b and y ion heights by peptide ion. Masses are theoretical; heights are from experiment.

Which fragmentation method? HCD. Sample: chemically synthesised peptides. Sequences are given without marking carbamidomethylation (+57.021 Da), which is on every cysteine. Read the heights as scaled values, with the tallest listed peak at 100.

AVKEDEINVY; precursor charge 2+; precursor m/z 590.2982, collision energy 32
171.113 = 13 [b2] | 182.081 = 100 [y1] | 281.150 = 29 [y2] | 299.208 = 4 [b3]
336.664 = 5 [b6++] | 393.206 = 3 [b7++] | 395.193 = 2 [y3] | 428.250 = 12 [b4]
450.227 = 8 [b8++] | 499.761 = 6 [b9++] | 543.277 = 19 [b5] | 672.320 = 72 [b6]
785.404 = 44 [b7] | 899.447 = 77 [b8] | 998.515 = 9 [b9] | 1009.484 = 5 [y8]

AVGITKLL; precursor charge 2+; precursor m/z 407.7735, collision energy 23
132.102 = 3 [y1] | 171.113 = 43 [b2] | 228.134 = 7 [b3] | 245.186 = 1 [y2]
341.218 = 2 [b4] | 372.255 = 8 [y7++] | 373.281 = 5 [y3] | 474.329 = 19 [y4]
587.413 = 4 [y5] | 644.434 = 100 [y6] | 683.445 = 4 [b7] | 743.503 = 1 [y7]

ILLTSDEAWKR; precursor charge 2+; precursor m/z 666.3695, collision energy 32
175.119 = 19 [y1] | 227.175 = 100 [b2] | 303.214 = 6 [y2] | 340.259 = 10 [b3]
402.704 = 2 [y6++] | 441.307 = 4 [b4] | 446.220 = 10 [y7++] | 489.293 = 6 [y3]
496.743 = 28 [y8++] | 553.285 = 42 [y9++] | 560.330 = 14 [y4] | 609.828 = 21 [y10++]
689.373 = 26 [y5] | 804.400 = 18 [y6] | 891.432 = 54 [y7] | 992.480 = 92 [y8]
1105.564 = 87 [y9] | 1218.648 = 10 [y10]

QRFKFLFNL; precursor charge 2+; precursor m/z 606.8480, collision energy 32
132.102 = 17 [y1] | 246.145 = 61 [y2] | 285.167 = 14 [b2] | 354.203 = 9 [b5++]
393.213 = 15 [y3] | 410.745 = 23 [b6++] | 432.235 = 10 [b3] | 484.279 = 33 [b7++]
541.301 = 39 [b8++] | 560.330 = 43 [b4] | 707.399 = 55 [b5] | 820.483 = 100 [b6]
967.551 = 87 [b7]

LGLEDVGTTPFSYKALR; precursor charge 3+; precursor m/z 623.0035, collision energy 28
171.113 = 22 [b2] | 175.119 = 8 [y1] | 284.197 = 13 [b3] | 359.240 = 9 [y3]
413.239 = 8 [b4] | 491.279 = 51 [y8++] | 528.266 = 4 [b5] | 541.803 = 13 [y9++]
592.327 = 5 [y10++] | 620.838 = 100 [y11++] | 627.335 = 3 [b6] | 670.372 = 42 [y12++]
727.886 = 60 [y13++] | 737.430 = 5 [y6] | 792.407 = 45 [y14++] | 848.949 = 9 [y15++]
877.460 = 47 [y16++] | 884.499 = 5 [y7] | 981.552 = 56 [y8] | 1082.599 = 13 [y9]
1240.668 = 14 [y11]

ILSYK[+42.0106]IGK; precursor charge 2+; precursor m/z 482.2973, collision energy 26
147.113 = 1 [y1] | 204.134 = 3 [y2] | 227.175 = 23 [b2] | 314.207 = 2 [b3]
317.218 = 5 [y3] | 369.213 = 1 [y6++] | 425.755 = 2 [y7++] | 487.324 = 5 [y4]
647.376 = 1 [b5] | 650.387 = 7 [y5] | 737.419 = 100 [y6] | 850.503 = 24 [y7]

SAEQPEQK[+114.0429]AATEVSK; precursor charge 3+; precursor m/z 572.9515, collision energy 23
159.076 = 20 [b2] | 234.145 = 2 [y2] | 288.119 = 11 [b3] | 333.213 = 1 [y3]
416.178 = 14 [b4] | 462.256 = 2 [y4] | 474.261 = 11 [y8++] | 506.738 = 5 [b8++]
538.291 = 6 [y9++] | 542.257 = 5 [b9++] | 563.304 = 9 [y5] | 577.775 = 2 [b10++]
602.812 = 1 [y10++] | 634.341 = 16 [y6] | 651.338 = 100 [y11++] | 705.378 = 15 [y7]
715.368 = 15 [y12++] | 770.332 = 3 [b7] | 779.889 = 36 [y13++] | 815.408 = 4 [y14++]
947.516 = 1 [y8] | 1301.670 = 1 [y11]

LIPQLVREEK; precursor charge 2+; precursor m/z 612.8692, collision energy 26
227.175 = 5 [b2] | 276.155 = 2 [y2] | 499.785 = 100 [y8++] | 556.327 = 2 [y9++]
660.367 = 1 [y5] | 773.452 = 1 [y6] | 998.563 = 16 [y8]

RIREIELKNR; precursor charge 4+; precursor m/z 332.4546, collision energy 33
175.119 = 47 [y1] | 209.132 = 3 [y3++] | 213.650 = 14 [b3++] | 265.674 = 7 [y4++]
270.192 = 5 [b2] | 278.172 = 89 [b4++] | 289.162 = 100 [y2] | 334.714 = 30 [b5++]
384.900 = 1 [b9+++] | 390.903 = 2 [y9+++] | 399.235 = 82 [b6++] | 417.257 = 64 [y3]
426.294 = 3 [b3] | 455.777 = 6 [b7++] | 519.825 = 3 [b8++] | 530.341 = 9 [y4]
659.383 = 3 [y5] | 668.420 = 3 [b5] | 797.463 = 3 [b6]

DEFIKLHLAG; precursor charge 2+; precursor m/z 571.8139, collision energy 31
147.076 = 15 [y2] | 245.077 = 100 [b2] | 260.160 = 15 [y3] | 376.245 = 5 [y7++]
392.145 = 54 [b3] | 397.219 = 20 [y4] | 442.237 = 88 [b7++] | 449.779 = 41 [y8++]
498.779 = 40 [b8++] | 505.229 = 8 [b4] | 510.303 = 13 [y5] | 514.300 = 10 [y9++]
534.298 = 14 [b9++] | 638.398 = 49 [y6] | 746.408 = 13 [b6] | 751.482 = 35 [y7]
883.467 = 61 [b7] | 898.551 = 26 [y8] | 996.551 = 3 [b8]

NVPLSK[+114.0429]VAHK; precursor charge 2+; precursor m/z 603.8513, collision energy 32
147.113 = 3 [y1] | 214.119 = 12 [b2] | 284.172 = 3 [y2] | 311.171 = 1 [b3]
355.209 = 2 [y3] | 448.769 = 1 [y7++] | 454.277 = 3 [y4] | 497.296 = 100 [y8++]
546.830 = 2 [y9++] | 696.415 = 2 [y5] | 783.447 = 15 [y6] | 896.531 = 6 [y7]
993.584 = 65 [y8]

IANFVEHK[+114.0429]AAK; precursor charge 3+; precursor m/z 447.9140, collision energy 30
147.113 = 14 [y1] | 185.128 = 26 [b2] | 218.150 = 13 [y2] | 289.187 = 8 [y3]
299.171 = 3 [b3] | 334.696 = 5 [y5++] | 399.217 = 2 [y6++] | 448.751 = 13 [y7++]
522.285 = 48 [y8++] | 527.277 = 7 [b8++] | 531.325 = 17 [y4] | 579.307 = 50 [y9++]
614.825 = 100 [y10++] | 668.384 = 30 [y5] | 797.426 = 52 [y6] | 896.495 = 40 [y7]
1043.563 = 14 [y8]